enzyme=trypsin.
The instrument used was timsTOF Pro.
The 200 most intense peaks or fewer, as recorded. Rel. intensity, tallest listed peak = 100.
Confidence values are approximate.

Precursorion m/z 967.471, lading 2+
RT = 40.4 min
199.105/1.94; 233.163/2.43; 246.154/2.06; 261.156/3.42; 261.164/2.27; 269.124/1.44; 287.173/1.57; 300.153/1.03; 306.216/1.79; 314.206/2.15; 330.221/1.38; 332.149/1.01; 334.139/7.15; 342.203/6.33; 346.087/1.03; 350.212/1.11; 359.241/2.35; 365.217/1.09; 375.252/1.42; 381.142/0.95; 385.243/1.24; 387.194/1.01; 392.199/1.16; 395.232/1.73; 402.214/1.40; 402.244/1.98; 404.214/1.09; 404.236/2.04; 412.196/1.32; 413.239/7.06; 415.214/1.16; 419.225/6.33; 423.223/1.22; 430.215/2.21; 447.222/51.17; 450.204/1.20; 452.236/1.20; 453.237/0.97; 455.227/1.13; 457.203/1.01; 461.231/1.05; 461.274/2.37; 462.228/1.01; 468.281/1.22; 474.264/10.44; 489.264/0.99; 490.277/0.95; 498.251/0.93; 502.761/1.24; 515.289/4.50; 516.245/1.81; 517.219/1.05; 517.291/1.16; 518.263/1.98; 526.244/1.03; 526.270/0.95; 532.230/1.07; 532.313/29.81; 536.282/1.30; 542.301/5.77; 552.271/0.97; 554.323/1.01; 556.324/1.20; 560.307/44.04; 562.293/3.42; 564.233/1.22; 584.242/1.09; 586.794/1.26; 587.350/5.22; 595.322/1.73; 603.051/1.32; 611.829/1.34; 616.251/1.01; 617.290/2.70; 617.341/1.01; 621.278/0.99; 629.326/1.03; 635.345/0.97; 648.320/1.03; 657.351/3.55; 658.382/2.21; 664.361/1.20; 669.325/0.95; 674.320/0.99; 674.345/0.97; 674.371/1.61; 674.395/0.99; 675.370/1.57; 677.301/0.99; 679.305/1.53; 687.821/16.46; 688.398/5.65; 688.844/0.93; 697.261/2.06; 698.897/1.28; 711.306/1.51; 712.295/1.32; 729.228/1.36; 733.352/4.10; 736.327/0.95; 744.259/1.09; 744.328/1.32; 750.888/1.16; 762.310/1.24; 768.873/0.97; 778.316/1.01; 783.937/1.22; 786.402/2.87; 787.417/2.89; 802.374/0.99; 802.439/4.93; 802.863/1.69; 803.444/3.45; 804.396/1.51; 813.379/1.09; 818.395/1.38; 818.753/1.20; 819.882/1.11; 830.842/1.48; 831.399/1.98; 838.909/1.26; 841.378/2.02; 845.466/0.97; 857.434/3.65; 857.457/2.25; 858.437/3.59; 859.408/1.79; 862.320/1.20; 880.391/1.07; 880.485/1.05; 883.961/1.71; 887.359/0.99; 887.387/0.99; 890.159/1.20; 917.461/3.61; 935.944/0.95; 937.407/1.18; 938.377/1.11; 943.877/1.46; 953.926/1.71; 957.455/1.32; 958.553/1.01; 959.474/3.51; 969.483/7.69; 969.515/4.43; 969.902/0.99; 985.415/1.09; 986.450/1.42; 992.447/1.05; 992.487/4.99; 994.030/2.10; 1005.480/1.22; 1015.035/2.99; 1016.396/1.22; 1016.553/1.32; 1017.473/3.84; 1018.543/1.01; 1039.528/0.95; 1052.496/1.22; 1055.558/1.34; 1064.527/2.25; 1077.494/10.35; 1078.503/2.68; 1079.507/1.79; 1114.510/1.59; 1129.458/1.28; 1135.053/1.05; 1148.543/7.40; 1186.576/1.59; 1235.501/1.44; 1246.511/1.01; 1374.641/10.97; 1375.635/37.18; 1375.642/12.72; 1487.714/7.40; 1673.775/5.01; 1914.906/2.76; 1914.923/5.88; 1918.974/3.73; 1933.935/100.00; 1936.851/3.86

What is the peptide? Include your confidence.
LFADLPEAC(cam)DNTLDIAR
Estimated probability: 99%

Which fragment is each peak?
mz,ion
233.163,a2
246.154,y2
261.156,b2
300.153,internal ADL
334.139,internal FAD
342.203,internal LDI
359.241,y3
413.239,internal LDIA
419.225,a4
447.222,b4
474.264,y4
532.313,a5
542.301,b5-H2O
560.307,b5
587.350,y5
657.351,b6
679.305,y12-NH3²⁺
687.821,y12²⁺
688.398,y6
786.402,b7
802.439,y7
803.444,y7+i
857.434,b8
858.437,b8+i
917.461,y8
1017.473,b9
1077.494,y9
1078.503,y9+i
1079.507,y9+2i
1148.543,y10
1374.641,y12
1375.642,y12+i
1487.714,y13
1673.775,y15
1933.935,p

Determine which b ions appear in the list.
b2, b4, b5, b6, b7, b8 and b9.

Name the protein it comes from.
DNA polymerase III subunit alpha (dnaE1, B8GWS6), residues 256 to 272.

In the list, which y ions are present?
y2, y3, y4, y5, y6, y7, y8, y9, y10, y12, y13 and y15.

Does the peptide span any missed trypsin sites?
None were missed.